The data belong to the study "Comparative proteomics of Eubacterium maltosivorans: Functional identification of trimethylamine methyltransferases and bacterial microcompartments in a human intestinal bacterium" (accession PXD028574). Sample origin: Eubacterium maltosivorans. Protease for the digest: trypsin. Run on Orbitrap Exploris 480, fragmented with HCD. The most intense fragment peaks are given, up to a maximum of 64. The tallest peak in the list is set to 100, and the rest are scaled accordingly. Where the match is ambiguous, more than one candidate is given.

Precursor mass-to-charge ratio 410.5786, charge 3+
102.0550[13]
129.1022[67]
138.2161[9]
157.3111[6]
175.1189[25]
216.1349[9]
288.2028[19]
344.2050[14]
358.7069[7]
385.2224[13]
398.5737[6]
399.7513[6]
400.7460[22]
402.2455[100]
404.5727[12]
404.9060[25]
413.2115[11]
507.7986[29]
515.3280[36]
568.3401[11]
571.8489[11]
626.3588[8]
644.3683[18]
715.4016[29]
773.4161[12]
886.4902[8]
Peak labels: 102.0550 -> imm E; 175.1189 -> y1; 216.1349 -> b2; 288.2028 -> y2; 385.2224 -> y3-NH3; 402.2455 -> y3; 404.5727 -> p-H2O+++; 404.9060 -> p-NH3+++; 507.7986 -> y8++; 515.3280 -> y4; 568.3401 -> b5-H2O; 571.8489 -> y9++; 626.3588 -> y5-H2O; 644.3683 -> y5; 715.4016 -> b6; 773.4161 -> y6; 886.4902 -> y7
Proposed sequence: SKKLEEINLR (confidence 99%)
Mods: none; Calculated mass: 1228.7139 Da; Explained intensity: 72%; Protein's organism: Eubacterium maltosivorans; Residues the ladder does not order: none